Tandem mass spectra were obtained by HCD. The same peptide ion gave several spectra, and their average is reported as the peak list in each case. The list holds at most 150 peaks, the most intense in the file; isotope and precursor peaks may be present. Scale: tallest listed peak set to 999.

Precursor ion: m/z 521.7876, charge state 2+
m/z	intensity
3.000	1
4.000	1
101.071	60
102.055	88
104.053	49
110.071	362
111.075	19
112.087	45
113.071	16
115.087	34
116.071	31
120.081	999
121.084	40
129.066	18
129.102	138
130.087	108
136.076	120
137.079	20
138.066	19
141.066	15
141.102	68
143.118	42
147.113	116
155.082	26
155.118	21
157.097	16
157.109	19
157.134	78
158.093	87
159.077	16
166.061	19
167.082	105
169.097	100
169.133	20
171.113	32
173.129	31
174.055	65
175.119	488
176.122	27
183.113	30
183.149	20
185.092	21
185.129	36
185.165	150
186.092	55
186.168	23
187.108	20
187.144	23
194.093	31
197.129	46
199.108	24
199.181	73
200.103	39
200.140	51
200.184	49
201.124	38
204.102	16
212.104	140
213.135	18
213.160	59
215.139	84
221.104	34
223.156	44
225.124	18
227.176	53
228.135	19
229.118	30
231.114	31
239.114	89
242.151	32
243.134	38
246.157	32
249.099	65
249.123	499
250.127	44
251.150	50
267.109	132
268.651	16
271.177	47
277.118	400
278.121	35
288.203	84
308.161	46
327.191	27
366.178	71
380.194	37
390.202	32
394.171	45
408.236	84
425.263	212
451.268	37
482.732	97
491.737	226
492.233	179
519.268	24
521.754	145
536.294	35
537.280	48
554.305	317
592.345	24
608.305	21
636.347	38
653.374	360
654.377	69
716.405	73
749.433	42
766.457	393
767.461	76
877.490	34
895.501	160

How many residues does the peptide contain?
The peptide has 8 residues.

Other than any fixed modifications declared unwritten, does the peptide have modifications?
Modifications to report: none.

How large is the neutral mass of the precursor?
1041.561 Da [(m/z − 1.00728) × 2].

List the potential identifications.
FELVEHIR (prob. 99%)

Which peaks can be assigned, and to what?
120.081 = F immonium, 249.123 = a2, 175.119 = y1, 277.118 = b2, 766.457 = y6, 110.071 = H immonium, 653.374 = y5, 554.305 = y4, 425.263 = y3, 895.501 = y7, 185.165 = int. LV-CO, 267.109 = int. EH, 239.114 = int. EH-CO, 102.055 = E immonium, 158.093 = y1-NH3, 288.203 = y2, 408.236 = y3-NH3, 215.139 = int. EL-CO, 767.461 = y6 isotope, 366.178 = int. VEH, 654.377 = y5 isotope, 249.099 = int. EH-H2O, 213.160 = int. LV, 251.150 = int. HI, 537.280 = y4-NH3, 271.177 = y2-NH3, 112.087 = R-NH3 immonium, 223.156 = int. HI-CO, 250.127 = a2 isotope, 749.433 = y6-NH3, 121.084 = F immonium isotope, 201.124 = int. VE-CO, 243.134 = int. EL, 636.347 = y5-NH3, 380.194 = int. EHI, 278.121 = b2 isotope, 536.294 = y4-H2O, 877.490 = y7-H2O, 390.202 = b3, 229.118 = int. VE, 176.122 = y1 isotope, 327.191 = y5^2, 186.168 = int. LV-CO isotope, 111.075 = H immonium isotope, 157.109 = y1-H2O, 225.124 = int. EL-H2O, 268.651 = y4-H2O^2

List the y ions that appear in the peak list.
y1, y2, y3, y4, y5, y6 and y7.

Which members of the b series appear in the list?
b2 and b3.

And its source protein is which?
Cyclic di-GMP phosphodiesterase PdeH (pdeH, P37646), residues 132 to 139.